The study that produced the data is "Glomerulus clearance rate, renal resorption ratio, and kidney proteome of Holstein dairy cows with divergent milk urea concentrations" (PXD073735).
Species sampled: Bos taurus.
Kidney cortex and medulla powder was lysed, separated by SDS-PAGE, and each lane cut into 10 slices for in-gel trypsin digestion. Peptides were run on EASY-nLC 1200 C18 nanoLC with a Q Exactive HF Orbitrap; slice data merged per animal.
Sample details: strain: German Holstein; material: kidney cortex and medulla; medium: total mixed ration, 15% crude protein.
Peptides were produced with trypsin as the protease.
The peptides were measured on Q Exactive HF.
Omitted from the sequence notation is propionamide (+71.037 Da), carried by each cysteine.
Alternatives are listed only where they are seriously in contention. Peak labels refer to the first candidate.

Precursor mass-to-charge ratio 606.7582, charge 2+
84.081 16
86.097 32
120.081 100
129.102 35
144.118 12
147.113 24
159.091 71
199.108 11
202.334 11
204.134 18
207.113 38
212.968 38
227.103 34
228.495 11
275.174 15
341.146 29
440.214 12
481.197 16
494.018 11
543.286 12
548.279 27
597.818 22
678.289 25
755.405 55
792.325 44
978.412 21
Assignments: 147.11 (y1+), 204.13 (y2+), 275.17 (y3+), 678.29 (y6+), 792.33 (y7+), 978.41 (y8+), 129.10 (y1-H2O+), 481.20 (y8-NH3++), 207.11 (a2+), 84.08 (imm. K-NH3), 120.08 (imm. F), 159.09 (imm. W)
Candidate: FSWNNCDAGK
Assignment confidence: almost certain, 99%
Lower-ranked matches: none close
PTMs: only the fixed ones
Formula: C52H73N15O17S
Monoisotopic mass: 1211.5030 Da
Precursor error: -0.9 ppm
Matched intensity: 57%
Bonds covered: 6 of 9
Taxon: Bos taurus
Measured neutral mass: 1211.502 Da
Cleavage: one end was not made by the enzyme
Residues whose order the peaks leave open: F1-S2, N5-D7